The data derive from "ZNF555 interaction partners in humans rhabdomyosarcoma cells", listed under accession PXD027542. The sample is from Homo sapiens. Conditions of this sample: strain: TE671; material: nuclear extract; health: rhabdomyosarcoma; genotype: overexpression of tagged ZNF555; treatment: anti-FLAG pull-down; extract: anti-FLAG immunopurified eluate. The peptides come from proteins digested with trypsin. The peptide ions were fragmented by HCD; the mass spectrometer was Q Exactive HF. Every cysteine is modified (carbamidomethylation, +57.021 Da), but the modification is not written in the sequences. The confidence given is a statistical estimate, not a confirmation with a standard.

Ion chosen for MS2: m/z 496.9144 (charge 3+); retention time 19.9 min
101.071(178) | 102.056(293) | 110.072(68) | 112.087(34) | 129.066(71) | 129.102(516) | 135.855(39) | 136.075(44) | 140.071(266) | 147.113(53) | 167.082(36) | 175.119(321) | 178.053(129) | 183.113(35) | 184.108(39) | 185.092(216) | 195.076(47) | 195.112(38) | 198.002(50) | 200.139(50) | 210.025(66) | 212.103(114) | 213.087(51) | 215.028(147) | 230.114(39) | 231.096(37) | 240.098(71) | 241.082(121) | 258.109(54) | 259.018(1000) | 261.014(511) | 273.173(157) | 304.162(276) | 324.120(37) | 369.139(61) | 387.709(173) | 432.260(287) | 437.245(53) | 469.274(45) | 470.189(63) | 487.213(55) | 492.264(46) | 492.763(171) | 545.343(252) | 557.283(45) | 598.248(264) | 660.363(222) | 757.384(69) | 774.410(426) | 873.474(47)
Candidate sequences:
1. QTEEQVNDLKER (confidence 0.99)
Modifications: none | Elemental formula: C60H101N19O25 | Calculated monoisotopic mass: 1487.7216 Da | Backbone bonds with an ion: 8 of 11 | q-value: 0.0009 | Organism: Homo sapiens | Stretches of unproven order: Q1-T2, E3-Q5
Labelled peaks: a1 101.071 | E immonium 102.056 | R-NH3 immonium 112.087 | y1 175.119 | b2-H2O 212.103 | b2-NH3 213.087 | b2 230.114 | int TE 231.096 | int EQ-H2O 240.098 | int EQ 258.109 | y4++ 273.173 | y2 304.162 | y6++ 387.709 | y3 432.260 | y7++ 437.245 | b4-H2O 470.189 | y8-H2O++ 492.264 | y8-NH3++ 492.763 | y4 545.343 | y9-NH3++ 557.283 | b5-H2O 598.248 | y5 660.363 | y6-NH3 757.384 | y6 774.410 | y7 873.474